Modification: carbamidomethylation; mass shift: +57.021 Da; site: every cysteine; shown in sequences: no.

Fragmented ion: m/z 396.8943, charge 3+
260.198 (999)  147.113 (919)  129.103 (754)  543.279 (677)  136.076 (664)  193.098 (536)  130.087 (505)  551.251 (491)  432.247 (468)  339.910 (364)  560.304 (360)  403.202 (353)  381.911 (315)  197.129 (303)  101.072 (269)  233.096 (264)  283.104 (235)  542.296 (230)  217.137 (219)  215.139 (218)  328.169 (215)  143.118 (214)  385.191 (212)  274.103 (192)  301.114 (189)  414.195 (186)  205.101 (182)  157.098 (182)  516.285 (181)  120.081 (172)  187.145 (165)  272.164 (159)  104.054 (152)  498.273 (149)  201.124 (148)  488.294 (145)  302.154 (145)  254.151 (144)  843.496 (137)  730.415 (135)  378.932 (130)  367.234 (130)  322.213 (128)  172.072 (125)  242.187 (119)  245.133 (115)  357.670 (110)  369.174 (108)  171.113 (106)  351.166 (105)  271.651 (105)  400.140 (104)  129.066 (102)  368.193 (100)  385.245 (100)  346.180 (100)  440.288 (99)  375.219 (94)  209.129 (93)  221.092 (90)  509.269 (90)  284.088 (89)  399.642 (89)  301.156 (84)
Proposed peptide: ITMLGIQGDLK
Confidence in the match: 0.99
Mods: none
Molecular formula: C52H93N13O16S
Calculated mass: 1187.6584 Da
Precursor mass error: +2.2 ppm
Explained intensity: 60%
Bond coverage: 8 of 10
Organism: Homo sapiens
Residues the ladder does not order: I1-T2, G8-D9
Peak labels:
- 101.072: imm. Q
- 104.054: imm. M
- 129.103: y(1)-18
- 130.087: y(1)-17
- 143.118: int LG-28
- 147.113: y(1)
- 171.113: int LG
- 187.145: a(2)
- 197.129: b(2)-18
- 205.101: int TM-28
- 215.139: b(2)
- 217.137: int ML-28
- 233.096: int TM
- 242.187: y(2)-18
- 245.133: int ML
- 260.198: y(2)
- 271.651: y(5)-18^2
- 301.114: int QGD
- 302.154: int MLG
- 328.169: b(3)-18
- 346.180: b(3)
- 403.202: int TMLG
- 432.247: y(4)
- 488.294: a(5)
- 498.273: b(5)-18
- 516.285: b(5)
- 542.296: y(5)-18
- 543.279: y(5)-17
- 560.304: y(5)
- 730.415: y(7)
- 843.496: y(8)

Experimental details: The sample was obtained from Homo sapiens. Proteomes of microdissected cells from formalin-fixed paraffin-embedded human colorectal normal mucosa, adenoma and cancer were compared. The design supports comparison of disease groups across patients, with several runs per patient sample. Sample conditions: material: colorectal tissue, microdissected cells (FFPE); clinical group: adenoma. The peptides come from proteins digested with trypsin. Fragmentation | HCD.